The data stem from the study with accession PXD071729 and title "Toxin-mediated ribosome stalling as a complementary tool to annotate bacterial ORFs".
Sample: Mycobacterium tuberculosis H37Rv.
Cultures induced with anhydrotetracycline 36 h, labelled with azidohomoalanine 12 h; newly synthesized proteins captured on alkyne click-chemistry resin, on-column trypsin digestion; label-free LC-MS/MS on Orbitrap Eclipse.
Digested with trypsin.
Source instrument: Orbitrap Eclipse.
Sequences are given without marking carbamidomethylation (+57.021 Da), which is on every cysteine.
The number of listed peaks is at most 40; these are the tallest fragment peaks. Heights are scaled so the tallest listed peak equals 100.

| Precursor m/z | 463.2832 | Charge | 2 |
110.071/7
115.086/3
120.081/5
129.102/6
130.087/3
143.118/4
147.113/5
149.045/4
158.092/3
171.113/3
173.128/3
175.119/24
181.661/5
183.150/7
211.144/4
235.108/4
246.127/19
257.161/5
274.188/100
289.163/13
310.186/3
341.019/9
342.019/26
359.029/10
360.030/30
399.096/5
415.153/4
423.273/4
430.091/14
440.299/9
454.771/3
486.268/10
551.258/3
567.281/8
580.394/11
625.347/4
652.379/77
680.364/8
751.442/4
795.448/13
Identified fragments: 175.119 = y(1) | 274.188 = y(2) | 486.268 = y(4) | 171.113 = b(2) | 440.299 = b(4) | 652.379 = b(6) | 751.442 = b(7) | 158.092 = y(1)-NH3 | 257.161 = y(2)-NH3 | 625.347 = y(5)-NH3 | 795.448 = y(7)-NH3 | 423.273 = b(4)-NH3 | 143.118 = a(2) | 454.771 = p-NH3^2
Possible peptides: {"LGLRPDVR": "95%"}
PTMs: none | Calculated monoisotopic mass: 924.5505 Da | Error: +1.5 ppm | Matched intensity: 54% | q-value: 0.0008 | Protein match: Methyl-branched alkylpyrone synthesis polyketide synthase-like Pks11 (pks11, P9WPF3)